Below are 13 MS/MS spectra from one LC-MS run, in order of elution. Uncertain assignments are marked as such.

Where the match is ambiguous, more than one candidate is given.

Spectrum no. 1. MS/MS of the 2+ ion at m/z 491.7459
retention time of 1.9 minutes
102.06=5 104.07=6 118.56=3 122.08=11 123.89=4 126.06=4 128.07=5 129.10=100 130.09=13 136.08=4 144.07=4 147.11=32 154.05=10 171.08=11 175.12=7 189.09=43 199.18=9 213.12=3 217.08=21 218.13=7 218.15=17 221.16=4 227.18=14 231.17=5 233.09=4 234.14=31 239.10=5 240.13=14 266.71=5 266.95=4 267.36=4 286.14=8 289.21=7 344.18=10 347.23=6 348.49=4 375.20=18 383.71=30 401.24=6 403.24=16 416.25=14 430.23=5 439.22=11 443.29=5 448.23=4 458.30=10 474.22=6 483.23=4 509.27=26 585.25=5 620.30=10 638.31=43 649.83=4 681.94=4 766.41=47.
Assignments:
m/z 102.06: Imm-E
m/z 129.10: y1-H2O
m/z 130.09: y1-NH3
m/z 147.11: y1
m/z 189.09: a2
m/z 217.08: b2
m/z 234.14: y2
m/z 375.20: y6-NH3²⁺
m/z 383.71: y6²⁺
m/z 439.22: y7-H2O²⁺
m/z 448.23: y7²⁺
m/z 474.22: b4
m/z 483.23: p-NH3²⁺
m/z 509.27: y4
m/z 585.25: b5-NH3
m/z 766.41: y6
Proposed peptide: SEEKQFSK, 0.40 or SEKEQFSK, 0.20 or another sequence or form, 0.40
The order of two neighbouring residues is in doubt.

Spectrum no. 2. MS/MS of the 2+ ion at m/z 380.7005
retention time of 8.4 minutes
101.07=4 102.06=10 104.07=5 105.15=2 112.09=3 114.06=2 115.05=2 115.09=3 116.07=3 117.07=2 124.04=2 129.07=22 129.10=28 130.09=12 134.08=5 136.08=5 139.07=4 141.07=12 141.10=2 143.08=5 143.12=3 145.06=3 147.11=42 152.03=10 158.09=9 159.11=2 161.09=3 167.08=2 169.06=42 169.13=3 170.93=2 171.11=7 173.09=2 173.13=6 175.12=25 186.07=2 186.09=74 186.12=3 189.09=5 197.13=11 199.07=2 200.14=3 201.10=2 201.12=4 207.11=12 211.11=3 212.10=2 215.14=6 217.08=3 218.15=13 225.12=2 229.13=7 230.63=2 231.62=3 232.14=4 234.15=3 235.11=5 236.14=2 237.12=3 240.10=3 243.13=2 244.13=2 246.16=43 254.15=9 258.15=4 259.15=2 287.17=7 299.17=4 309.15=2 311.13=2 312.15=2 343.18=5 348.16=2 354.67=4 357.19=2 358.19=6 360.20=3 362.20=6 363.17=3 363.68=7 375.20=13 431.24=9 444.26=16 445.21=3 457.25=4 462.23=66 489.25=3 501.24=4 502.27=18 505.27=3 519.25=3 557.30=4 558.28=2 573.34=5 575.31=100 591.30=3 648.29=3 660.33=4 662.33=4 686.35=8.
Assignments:
m/z 101.07: Imm-Q
m/z 102.06: Imm-E
m/z 112.09: Imm-R-NH3
m/z 158.09: a2
m/z 169.06: b2-NH3
m/z 173.13: internal-LS-CO
m/z 175.12: y1
m/z 186.09: b2
m/z 189.09: internal-SE-CO
m/z 199.07: internal-SE-H2O
m/z 201.12: internal-LS
m/z 217.08: internal-SE
m/z 229.13: y2-NH3
m/z 231.62: y4²⁺
m/z 246.16: y2
m/z 299.17: b3
m/z 343.18: y6-H2O²⁺
m/z 357.19: y3-H2O
m/z 375.20: y3
m/z 462.23: y4
m/z 557.30: y5-H2O
m/z 558.28: y5-NH3
m/z 575.31: y5
m/z 686.35: y6-NH3
Proposed peptide: GQLSEAR, 0.90
Error: -1.4 ppm; Share of listed intensity explained: 51%; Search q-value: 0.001

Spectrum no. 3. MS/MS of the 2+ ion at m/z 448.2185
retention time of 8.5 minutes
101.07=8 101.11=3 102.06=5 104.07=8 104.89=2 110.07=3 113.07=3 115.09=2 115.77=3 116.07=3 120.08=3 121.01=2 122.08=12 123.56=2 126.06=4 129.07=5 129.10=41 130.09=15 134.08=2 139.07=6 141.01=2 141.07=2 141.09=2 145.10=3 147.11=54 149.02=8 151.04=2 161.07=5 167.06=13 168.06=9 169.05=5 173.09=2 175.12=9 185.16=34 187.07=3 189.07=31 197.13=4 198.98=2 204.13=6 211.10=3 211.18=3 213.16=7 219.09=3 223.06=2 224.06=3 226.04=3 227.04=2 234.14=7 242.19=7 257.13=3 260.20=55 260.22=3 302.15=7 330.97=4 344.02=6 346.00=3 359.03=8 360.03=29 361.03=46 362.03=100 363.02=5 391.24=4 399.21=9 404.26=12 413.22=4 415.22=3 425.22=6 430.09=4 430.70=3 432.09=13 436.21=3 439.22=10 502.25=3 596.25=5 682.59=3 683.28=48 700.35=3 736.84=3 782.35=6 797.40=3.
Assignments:
m/z 175.12: y1
m/z 185.16: a2
m/z 213.16: b2
m/z 436.21: y4
m/z 439.22: p-H2O²⁺
m/z 596.25: y5
m/z 683.28: y6
m/z 782.35: y7
Proposed peptide: LVSC[Carbamidomethyl]SSSR, 0.75 or another sequence or form, 0.25

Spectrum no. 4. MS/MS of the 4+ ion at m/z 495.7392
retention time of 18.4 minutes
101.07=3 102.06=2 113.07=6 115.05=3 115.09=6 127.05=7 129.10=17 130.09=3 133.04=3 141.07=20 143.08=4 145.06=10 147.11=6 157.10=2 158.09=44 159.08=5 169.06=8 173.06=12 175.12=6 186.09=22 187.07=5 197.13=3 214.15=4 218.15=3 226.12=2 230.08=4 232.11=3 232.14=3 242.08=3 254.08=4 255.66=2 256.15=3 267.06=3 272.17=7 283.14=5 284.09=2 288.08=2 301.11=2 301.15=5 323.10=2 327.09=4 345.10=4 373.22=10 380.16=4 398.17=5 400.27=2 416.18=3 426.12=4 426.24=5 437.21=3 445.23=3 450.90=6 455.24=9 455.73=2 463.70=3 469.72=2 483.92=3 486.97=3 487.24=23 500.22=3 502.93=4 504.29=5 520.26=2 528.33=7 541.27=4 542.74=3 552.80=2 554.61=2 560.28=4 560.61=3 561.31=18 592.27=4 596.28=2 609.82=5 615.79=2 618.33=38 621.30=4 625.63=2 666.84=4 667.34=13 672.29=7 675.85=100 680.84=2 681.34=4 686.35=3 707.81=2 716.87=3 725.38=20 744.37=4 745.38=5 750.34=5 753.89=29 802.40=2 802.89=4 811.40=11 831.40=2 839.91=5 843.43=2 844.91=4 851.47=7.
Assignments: no ion series assigned
Proposed peptide: unassigned

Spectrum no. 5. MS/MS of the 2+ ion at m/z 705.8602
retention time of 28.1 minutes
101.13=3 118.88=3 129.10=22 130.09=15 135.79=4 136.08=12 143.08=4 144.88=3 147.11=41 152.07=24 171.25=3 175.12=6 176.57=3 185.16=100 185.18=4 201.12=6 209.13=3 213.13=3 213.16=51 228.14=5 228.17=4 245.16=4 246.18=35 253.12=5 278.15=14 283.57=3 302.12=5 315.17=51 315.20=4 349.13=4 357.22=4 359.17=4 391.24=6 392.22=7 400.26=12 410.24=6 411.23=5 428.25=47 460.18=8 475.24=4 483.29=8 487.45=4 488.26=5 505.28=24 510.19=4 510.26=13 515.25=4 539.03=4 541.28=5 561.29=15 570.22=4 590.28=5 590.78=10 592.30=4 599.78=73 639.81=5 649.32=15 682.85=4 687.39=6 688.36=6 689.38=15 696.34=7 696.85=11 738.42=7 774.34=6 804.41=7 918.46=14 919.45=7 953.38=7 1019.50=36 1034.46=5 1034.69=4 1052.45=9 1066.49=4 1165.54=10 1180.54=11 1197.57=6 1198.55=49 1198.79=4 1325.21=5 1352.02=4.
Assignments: no ion series assigned
Proposed peptide: none found

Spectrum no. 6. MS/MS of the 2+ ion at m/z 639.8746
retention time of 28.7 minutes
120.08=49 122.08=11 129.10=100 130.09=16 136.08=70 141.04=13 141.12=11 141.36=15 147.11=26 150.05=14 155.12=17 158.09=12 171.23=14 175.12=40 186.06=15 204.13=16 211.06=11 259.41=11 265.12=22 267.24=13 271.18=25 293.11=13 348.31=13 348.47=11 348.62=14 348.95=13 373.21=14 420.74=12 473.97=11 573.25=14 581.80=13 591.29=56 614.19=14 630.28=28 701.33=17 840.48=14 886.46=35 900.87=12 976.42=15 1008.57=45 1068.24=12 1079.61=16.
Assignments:
m/z 129.10: y1-H2O
m/z 130.09: y1-NH3
m/z 147.11: y1
m/z 271.18: b3
m/z 373.21: y3
m/z 420.74: y8²⁺
m/z 840.48: y8
m/z 1008.57: y10
m/z 1079.61: y11
Proposed peptide: KAAPAPVVATPEK, 0.85 or another sequence or form, 0.15
Error: +0.2 ppm; Share of listed intensity explained: 29%; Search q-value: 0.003

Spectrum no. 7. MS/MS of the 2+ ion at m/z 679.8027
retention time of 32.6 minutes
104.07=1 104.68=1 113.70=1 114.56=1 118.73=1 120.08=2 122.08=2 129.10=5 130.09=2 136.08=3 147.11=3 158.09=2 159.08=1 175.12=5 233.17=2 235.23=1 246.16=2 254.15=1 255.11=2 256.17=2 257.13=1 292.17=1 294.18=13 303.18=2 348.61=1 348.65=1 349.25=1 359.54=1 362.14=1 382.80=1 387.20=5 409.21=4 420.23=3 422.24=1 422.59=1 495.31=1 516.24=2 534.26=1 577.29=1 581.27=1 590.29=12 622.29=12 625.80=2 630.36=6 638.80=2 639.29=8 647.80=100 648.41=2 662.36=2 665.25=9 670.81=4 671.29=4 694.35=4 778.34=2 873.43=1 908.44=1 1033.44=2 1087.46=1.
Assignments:
m/z 136.08: Imm-Y
m/z 158.09: y1-NH3
m/z 175.12: y1
m/z 246.16: y2
m/z 255.11: b2-NH3
m/z 581.27: y5
m/z 590.29: y10-CH4SO²⁺
m/z 622.29: y10²⁺
m/z 630.36: y6-CH4SO
m/z 647.80: p-CH4SO²⁺
m/z 665.25: b5
m/z 670.81: p-H2O²⁺
m/z 671.29: p-NH3²⁺
m/z 694.35: y6
m/z 778.34: b6
m/z 908.44: y8-CH4SO
m/z 1087.46: y9
Proposed peptide: DRDYDISTM[Oxidation]AR, 0.80 or another sequence or form, 0.20

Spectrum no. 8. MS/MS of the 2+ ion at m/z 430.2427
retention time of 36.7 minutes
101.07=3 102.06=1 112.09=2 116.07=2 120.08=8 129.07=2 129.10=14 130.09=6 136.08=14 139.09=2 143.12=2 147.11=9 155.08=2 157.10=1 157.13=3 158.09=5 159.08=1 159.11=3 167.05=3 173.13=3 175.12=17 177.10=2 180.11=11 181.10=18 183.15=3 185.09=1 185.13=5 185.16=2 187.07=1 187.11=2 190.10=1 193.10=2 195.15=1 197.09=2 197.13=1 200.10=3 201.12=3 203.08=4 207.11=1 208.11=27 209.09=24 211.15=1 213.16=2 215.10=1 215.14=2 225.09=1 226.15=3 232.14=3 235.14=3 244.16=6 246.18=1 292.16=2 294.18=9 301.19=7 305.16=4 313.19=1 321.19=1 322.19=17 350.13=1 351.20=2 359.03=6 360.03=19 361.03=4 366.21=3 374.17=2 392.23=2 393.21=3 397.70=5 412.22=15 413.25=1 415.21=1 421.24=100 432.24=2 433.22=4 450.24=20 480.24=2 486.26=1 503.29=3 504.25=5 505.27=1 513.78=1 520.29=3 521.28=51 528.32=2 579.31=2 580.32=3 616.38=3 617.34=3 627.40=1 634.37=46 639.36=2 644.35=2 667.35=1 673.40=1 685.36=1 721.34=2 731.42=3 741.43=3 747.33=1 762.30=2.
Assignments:
m/z 101.07: a1
m/z 112.09: Imm-R-NH3
m/z 120.08: Imm-F
m/z 157.13: internal-IA-CO
m/z 158.09: y1-NH3
m/z 175.12: y1
m/z 183.15: internal-PI-CO
m/z 185.13: internal-IA
m/z 200.10: internal-AQ
m/z 208.11: b2-H2O
m/z 209.09: b2-NH3
m/z 211.15: internal-PI
m/z 305.16: y2-NH3
m/z 313.19: internal-IAQ
m/z 321.19: b3-H2O
m/z 322.19: y2
m/z 366.21: y6²⁺
m/z 392.23: b4-H2O
m/z 393.21: b4-NH3
m/z 421.24: p-H2O²⁺
m/z 432.24: y3-H2O
m/z 433.22: y3-NH3
m/z 450.24: y3
m/z 504.25: y4-NH3
m/z 520.29: b5-H2O
m/z 521.28: y4
m/z 617.34: y5-NH3
m/z 634.37: y5
m/z 667.35: b6-H2O
m/z 731.42: y6
Proposed peptide: QPIAQFR, 0.98
Error: -0.4 ppm; Share of listed intensity explained: 60%; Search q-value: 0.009

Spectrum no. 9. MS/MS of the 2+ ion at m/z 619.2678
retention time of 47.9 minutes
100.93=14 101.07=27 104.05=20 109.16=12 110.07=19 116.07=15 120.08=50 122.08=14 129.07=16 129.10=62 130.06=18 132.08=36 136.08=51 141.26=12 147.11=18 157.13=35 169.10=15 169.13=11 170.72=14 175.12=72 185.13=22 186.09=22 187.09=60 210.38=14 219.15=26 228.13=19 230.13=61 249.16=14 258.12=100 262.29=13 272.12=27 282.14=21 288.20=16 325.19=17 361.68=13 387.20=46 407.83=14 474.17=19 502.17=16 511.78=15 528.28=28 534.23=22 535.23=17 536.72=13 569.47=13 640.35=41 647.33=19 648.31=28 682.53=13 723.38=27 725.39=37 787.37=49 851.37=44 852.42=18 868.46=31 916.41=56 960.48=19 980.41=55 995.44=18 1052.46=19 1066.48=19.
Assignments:
m/z 104.05: Imm-M
m/z 175.12: y1
m/z 230.13: a2
m/z 258.12: b2
m/z 387.20: y3
m/z 534.23: y4
m/z 851.37: y7
m/z 916.41: y8-CH4SO
m/z 980.41: y8
Proposed peptide: AWEGM[Oxidation]IM[Oxidation]PDR, 0.75 or another sequence or form, 0.25

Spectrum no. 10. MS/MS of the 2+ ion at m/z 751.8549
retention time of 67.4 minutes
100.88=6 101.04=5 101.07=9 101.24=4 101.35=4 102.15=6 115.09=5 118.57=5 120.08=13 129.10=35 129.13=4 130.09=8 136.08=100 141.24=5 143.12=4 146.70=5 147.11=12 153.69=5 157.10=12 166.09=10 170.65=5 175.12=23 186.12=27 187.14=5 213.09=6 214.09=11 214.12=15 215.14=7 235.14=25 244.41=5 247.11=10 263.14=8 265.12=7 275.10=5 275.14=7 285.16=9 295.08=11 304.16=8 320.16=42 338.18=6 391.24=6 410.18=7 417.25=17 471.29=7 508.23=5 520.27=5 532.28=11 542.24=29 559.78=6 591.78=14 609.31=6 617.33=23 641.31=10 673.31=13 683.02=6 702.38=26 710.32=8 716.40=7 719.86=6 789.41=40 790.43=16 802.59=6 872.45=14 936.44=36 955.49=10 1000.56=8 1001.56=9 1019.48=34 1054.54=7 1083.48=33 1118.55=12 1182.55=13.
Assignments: no ion series assigned
Proposed peptide: unidentified

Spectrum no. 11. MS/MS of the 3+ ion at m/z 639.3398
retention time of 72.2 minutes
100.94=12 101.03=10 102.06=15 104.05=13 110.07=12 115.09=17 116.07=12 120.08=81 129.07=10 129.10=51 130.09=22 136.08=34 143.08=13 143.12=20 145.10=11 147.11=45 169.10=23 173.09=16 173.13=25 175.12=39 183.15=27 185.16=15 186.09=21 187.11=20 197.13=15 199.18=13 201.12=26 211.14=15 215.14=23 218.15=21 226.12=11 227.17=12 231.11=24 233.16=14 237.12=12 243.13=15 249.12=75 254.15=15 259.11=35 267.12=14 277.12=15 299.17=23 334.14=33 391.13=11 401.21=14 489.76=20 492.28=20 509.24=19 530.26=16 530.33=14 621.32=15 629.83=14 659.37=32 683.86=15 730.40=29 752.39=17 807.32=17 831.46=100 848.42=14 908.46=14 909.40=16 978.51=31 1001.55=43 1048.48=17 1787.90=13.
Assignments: no ion series assigned
Proposed peptide: not identified

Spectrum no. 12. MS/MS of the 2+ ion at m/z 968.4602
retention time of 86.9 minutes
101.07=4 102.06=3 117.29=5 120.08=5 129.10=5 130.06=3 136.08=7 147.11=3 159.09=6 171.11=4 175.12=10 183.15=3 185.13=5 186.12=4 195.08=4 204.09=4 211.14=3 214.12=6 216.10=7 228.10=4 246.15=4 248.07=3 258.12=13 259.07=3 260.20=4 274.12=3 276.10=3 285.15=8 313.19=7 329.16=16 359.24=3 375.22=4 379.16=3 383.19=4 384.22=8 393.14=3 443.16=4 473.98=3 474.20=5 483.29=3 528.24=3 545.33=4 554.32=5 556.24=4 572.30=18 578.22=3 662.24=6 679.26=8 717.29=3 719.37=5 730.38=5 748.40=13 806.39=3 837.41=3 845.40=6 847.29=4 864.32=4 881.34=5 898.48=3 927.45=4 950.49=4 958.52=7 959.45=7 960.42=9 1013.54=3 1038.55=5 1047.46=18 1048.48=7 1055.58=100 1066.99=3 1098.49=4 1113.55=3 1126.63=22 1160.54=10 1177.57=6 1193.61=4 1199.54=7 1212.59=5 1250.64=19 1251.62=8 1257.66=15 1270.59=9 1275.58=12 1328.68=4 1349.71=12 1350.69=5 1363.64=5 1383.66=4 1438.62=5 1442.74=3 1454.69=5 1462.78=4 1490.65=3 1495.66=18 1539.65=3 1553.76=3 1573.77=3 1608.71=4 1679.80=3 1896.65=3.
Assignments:
m/z 102.06: Imm-E
m/z 120.08: Imm-F
m/z 136.08: Imm-Y
m/z 175.12: y1
m/z 216.10: b2
m/z 274.12: internal-AMA
m/z 379.16: b3
m/z 393.14: internal-NYD
m/z 662.24: b6-NH3
m/z 679.26: b6
m/z 730.38: y6-H2O
m/z 748.40: y6
m/z 864.32: b8-NH3
m/z 881.34: b8
m/z 958.52: y8
m/z 959.45: p-H2O²⁺
m/z 1038.55: y9-NH3
m/z 1055.58: y9
m/z 1126.63: y10
m/z 1257.66: y11
m/z 1328.68: y12
m/z 1442.74: y13
Proposed peptide: TNYDNAMAPPLPESFLR, 0.90
Error: -7.1 ppm; Share of listed intensity explained: 36%; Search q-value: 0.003

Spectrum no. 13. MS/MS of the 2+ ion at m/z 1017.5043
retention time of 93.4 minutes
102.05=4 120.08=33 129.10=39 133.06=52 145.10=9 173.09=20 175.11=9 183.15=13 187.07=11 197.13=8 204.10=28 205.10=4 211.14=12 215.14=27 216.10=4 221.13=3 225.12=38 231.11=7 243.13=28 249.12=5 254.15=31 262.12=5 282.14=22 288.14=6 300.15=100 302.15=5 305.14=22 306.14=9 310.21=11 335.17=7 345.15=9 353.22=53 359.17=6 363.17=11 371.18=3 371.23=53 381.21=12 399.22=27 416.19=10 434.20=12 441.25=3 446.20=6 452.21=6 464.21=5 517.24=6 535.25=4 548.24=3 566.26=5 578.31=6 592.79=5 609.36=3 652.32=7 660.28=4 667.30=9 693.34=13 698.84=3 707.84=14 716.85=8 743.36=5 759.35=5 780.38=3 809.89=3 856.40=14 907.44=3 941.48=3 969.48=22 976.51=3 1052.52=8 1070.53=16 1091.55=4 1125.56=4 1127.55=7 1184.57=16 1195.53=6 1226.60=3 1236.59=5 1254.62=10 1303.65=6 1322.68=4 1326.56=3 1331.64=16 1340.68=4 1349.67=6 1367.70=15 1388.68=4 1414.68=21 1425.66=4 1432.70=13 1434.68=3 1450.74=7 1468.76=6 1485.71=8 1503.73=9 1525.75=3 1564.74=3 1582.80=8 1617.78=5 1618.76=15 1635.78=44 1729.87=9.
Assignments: no ion series assigned
Proposed peptide: not identified

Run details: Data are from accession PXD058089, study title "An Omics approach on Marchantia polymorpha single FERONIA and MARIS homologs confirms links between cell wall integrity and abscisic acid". In terms of species, the sample is from Marchantia polymorpha. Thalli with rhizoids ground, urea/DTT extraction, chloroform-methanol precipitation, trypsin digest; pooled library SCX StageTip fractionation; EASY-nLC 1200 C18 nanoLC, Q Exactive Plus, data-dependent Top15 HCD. Recorded for this sample: run type: fraction series; material: thallus with rhizoids; pooled conditions: Tak-1, Tak-2, Mpfer-1, Mpmri-1; extract: strong cation exchange fractionation; fraction: SCX fraction 6. Digestion was done with trypsin. These are HCD spectra acquired on Q Exactive Plus.